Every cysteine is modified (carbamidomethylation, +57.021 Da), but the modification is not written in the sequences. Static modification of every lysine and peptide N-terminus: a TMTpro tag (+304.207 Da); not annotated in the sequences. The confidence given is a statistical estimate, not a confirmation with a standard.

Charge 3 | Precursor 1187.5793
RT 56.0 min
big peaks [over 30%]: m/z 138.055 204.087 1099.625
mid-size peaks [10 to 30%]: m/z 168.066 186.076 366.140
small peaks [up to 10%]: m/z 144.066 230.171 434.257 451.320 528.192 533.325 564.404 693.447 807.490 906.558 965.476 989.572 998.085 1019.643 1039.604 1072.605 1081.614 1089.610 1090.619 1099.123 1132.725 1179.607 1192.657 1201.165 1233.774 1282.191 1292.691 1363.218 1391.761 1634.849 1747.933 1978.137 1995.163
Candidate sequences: {"EVNDTLLVNELK plus an N-glycan near 1566 Da; its composition is open": "90%"}
Labelled peaks: 451.320 y(1), 564.404 y(2), 693.447 y(3), 807.490 y(4), 906.558 y(5), 1019.643 y(6), 1132.725 y(7), 1233.774 y(8), 434.257 b(1), 533.325 b(2), 1089.610 b(7), 138.055 ox HexNAc fragment, 144.066 ox HexNAc fragment, 168.066 ox HexNAc-2H2O, 186.076 ox HexNAc-H2O, 204.087 ox HexNAc, 366.140 ox HexHexNAc, 528.192 ox Hex2HexNAc, 998.085 Y0^2, 1099.625 Y1^2, 1201.165 Y2^2, 1282.191 Y3^2, 1363.218 Y4^2, 1995.163 Y0

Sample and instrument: Species of origin: Homo sapiens. Recorded for this sample: material: aortic valve leaflet; extract: guanidine HCl extract, glycopeptide enriched (HILIC-Z); multiplexed groups: control valve, noncalcified and calcified regions of diseased valve, pooled reference. Protease used: trypsin. MS/MS on Orbitrap Ascend, fragmentation by HCD.